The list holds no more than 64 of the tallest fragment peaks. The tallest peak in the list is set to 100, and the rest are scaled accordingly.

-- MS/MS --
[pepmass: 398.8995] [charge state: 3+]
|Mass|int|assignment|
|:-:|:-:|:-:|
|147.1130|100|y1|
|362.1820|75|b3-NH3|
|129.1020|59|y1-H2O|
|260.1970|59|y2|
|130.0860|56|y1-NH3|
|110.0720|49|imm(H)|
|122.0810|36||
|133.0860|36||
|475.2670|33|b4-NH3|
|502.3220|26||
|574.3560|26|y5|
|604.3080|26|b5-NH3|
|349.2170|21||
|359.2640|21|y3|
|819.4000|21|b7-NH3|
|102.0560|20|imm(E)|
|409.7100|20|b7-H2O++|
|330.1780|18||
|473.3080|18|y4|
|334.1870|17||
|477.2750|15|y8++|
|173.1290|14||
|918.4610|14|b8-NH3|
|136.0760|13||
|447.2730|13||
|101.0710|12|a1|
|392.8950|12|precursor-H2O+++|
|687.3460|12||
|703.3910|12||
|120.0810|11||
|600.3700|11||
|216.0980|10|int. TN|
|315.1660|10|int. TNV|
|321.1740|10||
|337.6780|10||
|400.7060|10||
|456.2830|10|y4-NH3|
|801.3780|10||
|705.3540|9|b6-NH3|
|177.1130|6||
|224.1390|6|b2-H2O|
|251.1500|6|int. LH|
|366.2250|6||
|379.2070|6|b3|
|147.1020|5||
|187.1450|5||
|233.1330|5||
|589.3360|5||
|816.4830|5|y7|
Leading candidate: QLHLETNVLK
How sure: 99%
Mods: none | Monoisotopic mass: 1193.6768 Da | Mass error: -0.1 ppm | Intensity explained: 69% | Bond coverage: 7 of 9 | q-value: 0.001 | Protein match: A-kinase anchor protein SPHKAP (Sphkap, Q6NSW3) | Position in protein: 187-196

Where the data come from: Material from Mus musculus was analysed. Conditions of this sample: material: brain. Proteolysis was carried out with trypsin. The instrument was Q Exactive.